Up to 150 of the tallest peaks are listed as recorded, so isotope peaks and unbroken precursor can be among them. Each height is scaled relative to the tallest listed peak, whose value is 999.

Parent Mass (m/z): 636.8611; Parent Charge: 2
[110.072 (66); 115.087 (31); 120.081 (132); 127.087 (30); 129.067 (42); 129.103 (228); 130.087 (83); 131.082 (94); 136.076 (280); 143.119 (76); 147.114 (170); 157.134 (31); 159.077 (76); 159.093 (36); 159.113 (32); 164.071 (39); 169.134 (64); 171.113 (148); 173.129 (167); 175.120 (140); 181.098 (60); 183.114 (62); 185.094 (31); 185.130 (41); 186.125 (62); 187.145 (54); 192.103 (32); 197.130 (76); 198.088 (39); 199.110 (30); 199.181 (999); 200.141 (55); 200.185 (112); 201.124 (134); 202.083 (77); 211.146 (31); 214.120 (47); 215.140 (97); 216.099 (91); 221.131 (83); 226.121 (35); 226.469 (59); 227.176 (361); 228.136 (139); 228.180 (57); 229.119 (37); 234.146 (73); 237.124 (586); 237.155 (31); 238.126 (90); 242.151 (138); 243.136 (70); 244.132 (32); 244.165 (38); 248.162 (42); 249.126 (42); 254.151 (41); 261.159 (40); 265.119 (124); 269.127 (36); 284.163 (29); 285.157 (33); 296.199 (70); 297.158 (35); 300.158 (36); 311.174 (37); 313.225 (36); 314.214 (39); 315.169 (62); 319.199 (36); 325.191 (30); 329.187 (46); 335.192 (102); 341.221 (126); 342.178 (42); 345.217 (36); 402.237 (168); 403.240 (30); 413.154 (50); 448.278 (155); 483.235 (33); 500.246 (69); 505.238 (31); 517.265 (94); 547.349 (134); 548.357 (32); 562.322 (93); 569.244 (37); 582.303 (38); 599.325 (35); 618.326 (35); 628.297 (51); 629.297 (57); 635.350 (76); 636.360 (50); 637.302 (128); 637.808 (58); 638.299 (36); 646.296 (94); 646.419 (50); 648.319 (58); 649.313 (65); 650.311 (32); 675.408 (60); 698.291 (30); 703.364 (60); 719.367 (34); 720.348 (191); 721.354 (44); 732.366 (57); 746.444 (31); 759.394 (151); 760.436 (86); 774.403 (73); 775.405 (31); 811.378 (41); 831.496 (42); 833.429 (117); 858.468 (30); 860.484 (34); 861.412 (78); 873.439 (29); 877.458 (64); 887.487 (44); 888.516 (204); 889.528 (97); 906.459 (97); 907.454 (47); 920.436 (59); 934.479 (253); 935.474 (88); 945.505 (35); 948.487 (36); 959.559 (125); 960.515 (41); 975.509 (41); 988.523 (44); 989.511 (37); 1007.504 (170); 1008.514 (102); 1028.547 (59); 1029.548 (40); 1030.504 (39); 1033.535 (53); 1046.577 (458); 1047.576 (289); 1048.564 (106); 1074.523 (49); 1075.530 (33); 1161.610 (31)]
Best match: LIADNALSGVATK, confident
PTMs: none | Elemental formula: C55H97N15O19 | Monoisotopic mass: 1271.7085 Da | Neutral mass: 1271.708 Da | Residues the ladder does not order: S8-V10
Assignments: 199.181 a2+ | 227.176 b2+ | 129.103 y1-H2O+ | 147.114 y1+ | 200.185 a2+ isotope | 562.322 y6+ | 130.087 y1-NH3+ | 675.408 y7+ | 1028.547 y11-H2O+ | 228.180 b2+ isotope | 248.162 y2+ | 975.509 y10+ | 1029.548 y11-H2O+ isotope | 319.199 y3+ | 860.484 y9+ | 746.444 y8+
Looks chimeric with: LLSAGANVVLTSK [z=2] - 234.146 y2+ | 335.192 y3+ | 448.278 y4+ | 547.349 y5+ | 646.419 y6+ | 831.496 y8+ | 888.516 y9+ | 959.559 y10+

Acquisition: Enzyme: trypsin. Fragmentation used: HCD.